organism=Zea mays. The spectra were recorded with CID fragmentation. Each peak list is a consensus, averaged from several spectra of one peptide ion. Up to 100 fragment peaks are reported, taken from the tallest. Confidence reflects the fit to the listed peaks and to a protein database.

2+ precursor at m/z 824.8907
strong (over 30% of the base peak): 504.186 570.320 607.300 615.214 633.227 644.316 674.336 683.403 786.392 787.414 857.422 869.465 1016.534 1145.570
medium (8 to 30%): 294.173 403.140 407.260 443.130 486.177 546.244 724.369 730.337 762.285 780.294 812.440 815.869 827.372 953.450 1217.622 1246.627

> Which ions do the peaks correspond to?
294.173	y2
403.140	b4
407.260	y3
486.177	b5-18
504.186	b5
570.320	y4
615.214	b6-18
633.227	b6
683.403	y5
762.285	b7-18
780.294	b7
812.440	y6
815.869	precursor-18^2
869.465	y7
1016.534	y8
1145.570	y9
1246.627	y10

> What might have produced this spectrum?
ATDDTEFGELYLFK [99%]